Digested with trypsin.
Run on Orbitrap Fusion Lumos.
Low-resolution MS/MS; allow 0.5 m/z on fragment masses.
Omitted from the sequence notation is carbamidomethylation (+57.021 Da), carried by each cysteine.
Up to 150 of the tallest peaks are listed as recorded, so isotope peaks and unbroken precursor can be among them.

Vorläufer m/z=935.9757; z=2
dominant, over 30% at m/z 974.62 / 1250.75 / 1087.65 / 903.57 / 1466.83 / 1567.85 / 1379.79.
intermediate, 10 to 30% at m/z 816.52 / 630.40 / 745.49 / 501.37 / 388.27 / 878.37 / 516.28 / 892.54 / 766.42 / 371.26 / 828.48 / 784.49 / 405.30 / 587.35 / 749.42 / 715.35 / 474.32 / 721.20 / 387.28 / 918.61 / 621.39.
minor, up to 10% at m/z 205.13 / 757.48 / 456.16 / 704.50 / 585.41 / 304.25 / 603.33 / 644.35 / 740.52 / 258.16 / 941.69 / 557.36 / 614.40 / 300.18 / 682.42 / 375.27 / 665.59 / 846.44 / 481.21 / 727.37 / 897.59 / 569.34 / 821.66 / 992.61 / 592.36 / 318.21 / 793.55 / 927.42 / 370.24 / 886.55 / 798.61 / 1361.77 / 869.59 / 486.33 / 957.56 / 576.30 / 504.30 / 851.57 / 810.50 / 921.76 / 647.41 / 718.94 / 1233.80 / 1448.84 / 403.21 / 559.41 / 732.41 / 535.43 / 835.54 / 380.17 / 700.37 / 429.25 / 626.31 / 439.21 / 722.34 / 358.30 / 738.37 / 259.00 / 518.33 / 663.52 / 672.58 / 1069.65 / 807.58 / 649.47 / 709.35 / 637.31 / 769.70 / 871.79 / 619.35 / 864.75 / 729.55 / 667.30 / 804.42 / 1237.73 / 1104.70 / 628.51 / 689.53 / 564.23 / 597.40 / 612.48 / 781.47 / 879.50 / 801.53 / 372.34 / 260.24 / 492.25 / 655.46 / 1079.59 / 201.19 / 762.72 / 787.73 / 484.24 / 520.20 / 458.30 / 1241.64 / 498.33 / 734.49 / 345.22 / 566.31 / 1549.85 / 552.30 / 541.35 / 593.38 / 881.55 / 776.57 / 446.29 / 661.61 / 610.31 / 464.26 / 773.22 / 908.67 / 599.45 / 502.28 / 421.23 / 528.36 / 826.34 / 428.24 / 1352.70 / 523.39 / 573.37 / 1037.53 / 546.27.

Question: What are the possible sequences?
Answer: FGVTSEYLASADELQIK
Reliability: 0.99

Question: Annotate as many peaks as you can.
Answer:
205.13: b2
260.24: y2
304.25: b3
371.26: y3-NH3
372.34: y3-NH3 iso1
387.28: b4-H2O
388.27: y3
405.30: b4
474.32: b5-H2O
492.25: b5
501.37: y4
502.28: y4 iso1
603.33: b6-H2O
612.48: y5-H2O
621.39: b6
630.40: y5
745.49: y6
766.42: b7-H2O
784.49: b7 or y14++
816.52: y7
886.55: y8-NH3
897.59: b8
903.57: y8
957.56: y9-NH3
974.62: y9
1037.53: b10-H2O
1069.65: y10-H2O
1087.65: y10
1241.64: b12
1250.75: y11
1352.70: b13-H2O
1361.77: y12-H2O
1379.79: y12
1448.84: y13-H2O
1466.83: y13
1549.85: y14-H2O
1567.85: y14